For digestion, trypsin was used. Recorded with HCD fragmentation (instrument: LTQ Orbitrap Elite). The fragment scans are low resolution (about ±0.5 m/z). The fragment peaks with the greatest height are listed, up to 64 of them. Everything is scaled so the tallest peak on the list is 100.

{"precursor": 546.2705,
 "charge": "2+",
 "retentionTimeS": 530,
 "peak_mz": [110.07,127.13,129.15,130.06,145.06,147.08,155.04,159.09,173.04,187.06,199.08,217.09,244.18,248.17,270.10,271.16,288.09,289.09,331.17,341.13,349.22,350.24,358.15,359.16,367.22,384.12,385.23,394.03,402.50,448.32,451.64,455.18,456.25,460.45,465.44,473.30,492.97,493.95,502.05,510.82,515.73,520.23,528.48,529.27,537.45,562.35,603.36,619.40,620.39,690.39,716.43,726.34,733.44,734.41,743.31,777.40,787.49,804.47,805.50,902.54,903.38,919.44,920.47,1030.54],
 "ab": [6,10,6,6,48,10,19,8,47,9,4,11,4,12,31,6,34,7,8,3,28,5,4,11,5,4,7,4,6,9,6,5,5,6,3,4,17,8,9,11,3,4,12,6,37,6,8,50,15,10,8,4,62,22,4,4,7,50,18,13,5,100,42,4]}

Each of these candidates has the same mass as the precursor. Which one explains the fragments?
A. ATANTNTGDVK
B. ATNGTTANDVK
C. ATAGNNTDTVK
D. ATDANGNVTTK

D, peptide ATDANGNVTTK. The b and y ions that match come to 9 for A, 6 for B, 7 for C and 18 for D.

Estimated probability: 99%
Peak labels: 919.44 (y_9), 733.44 (y_7), 619.40 (y_6), 804.47 (y_8), 145.06 (a_2), 173.04 (b_2), 920.47 (y_9 iso1), 537.45 (parent-H2O^2), 288.09 (b_3), 270.10 (b_3-H2O), 349.22 (y_3), 734.41 (y_7 iso1), 155.04 (b_2-H2O), 805.50 (y_8 iso1), 620.39 (y_6 iso1), 248.17 (y_2), 510.82 (y_10^2), 359.16 (b_4), 147.08 (y_1), 448.32 (y_4), 331.17 (a_4 or y_3-H2O), 716.43 (y_7-NH3), 787.49 (y_8-NH3), 129.15 (y_1-H2O), 562.35 (y_5), 456.25 (b_5-NH3), 350.24 (y_3 iso1), 455.18 (b_5-H2O), 367.22 (y_7^2), 473.30 (b_5), 726.34 (b_8-NH3), 743.31 (b_8), 341.13 (b_4-H2O)